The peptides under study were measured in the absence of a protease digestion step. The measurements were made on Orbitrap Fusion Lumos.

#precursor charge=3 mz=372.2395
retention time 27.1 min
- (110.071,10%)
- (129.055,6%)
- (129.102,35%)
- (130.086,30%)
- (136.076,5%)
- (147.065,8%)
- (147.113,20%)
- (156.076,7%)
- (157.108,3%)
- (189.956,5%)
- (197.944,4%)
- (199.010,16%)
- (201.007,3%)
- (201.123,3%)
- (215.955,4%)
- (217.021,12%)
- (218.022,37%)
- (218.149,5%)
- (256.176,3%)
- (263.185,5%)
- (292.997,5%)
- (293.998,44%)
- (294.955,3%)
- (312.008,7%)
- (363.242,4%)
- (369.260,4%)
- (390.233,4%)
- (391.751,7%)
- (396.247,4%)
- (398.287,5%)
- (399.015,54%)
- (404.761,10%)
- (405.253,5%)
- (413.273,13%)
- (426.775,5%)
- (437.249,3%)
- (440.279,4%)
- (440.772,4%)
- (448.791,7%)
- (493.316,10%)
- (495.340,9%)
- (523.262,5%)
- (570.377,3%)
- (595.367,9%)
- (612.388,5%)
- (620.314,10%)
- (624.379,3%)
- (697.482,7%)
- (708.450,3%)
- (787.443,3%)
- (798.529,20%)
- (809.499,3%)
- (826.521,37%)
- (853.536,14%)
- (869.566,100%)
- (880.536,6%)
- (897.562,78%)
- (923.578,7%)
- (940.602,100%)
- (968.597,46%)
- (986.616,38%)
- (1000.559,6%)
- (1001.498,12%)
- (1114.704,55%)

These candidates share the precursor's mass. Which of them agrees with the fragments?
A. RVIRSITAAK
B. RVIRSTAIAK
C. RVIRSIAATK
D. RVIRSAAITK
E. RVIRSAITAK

A - RVIRSITAAK. The matched b and y ions number 11 for A, 8 for B, 8 for C, 6 for D and 8 for E.

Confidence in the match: very strong, 99%
Fragment assignments: 147.11 -> y1 +K, 218.15 -> y2 +A, 390.23 -> y4 +TA, 256.18 -> b2 +RV, 369.26 -> b3 +I, 263.19 -> b4++ +R, 612.39 -> b5 +S, 363.24 -> b6++ +I, 826.52 -> b7 +T, 897.56 -> b8 +A, 968.60 -> b9 +A, 129.10 -> y1-H2O, 130.09 -> y1-NH3, 201.12 -> y2-NH3, 595.37 -> b5-NH3, 708.45 -> b6-NH3, 809.50 -> b7-NH3, 404.76 -> b7-H2O++, 405.25 -> b7-NH3++, 880.54 -> b8-NH3, 440.28 -> b8-H2O++, 440.77 -> b8-NH3++, 798.53 -> a7, 869.57 -> a8, 940.60 -> a9, 1114.70 -> prec